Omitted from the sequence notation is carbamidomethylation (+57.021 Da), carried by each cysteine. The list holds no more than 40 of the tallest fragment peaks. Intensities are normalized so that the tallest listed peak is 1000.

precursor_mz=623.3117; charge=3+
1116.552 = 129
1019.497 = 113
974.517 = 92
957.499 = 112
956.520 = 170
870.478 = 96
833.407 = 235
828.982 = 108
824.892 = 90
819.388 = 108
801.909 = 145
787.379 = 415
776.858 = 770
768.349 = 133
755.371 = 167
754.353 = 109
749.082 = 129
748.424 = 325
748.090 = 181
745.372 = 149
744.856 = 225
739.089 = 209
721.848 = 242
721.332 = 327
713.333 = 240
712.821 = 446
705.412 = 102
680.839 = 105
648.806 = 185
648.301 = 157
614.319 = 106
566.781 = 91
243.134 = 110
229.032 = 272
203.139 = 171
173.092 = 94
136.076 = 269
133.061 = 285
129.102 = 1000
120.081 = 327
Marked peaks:
203.139 → y2 +IA
648.806 → y10²⁺
566.781 → b9²⁺
648.301 → b10²⁺ +Y
712.821 → b11²⁺ +E
776.858 → b12²⁺ +Q
833.407 → b13²⁺ +L
754.353 → y12-H2O²⁺
768.349 → b12-NH3²⁺
824.892 → b13-NH3²⁺
136.076 → immonium Y
Match: KTLNDM[+15.9949]RQEYEQLIA
Probability correct: 90%
PTMs: oxidation on M6; Calculated monoisotopic mass: 1866.9146 Da; Explained intensity: 30%; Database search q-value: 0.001; Organism: Homo sapiens; Neutral mass: 1866.913 Da; Order taken from the database: K1-D5, M6-E9, I14-A15

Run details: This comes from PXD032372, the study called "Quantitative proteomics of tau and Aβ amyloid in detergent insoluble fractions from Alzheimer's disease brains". Sample source (organism): Homo sapiens. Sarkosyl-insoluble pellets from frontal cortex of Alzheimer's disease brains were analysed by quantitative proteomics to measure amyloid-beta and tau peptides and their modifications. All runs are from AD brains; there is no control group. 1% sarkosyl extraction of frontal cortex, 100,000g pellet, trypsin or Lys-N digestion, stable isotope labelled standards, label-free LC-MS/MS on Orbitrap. Conditions of this sample: material: frontal cortex; clinical group: Alzheimer's disease. The digesting enzyme was Lys-N. Which instrument and fragmentation? Orbitrap Eclipse and HCD.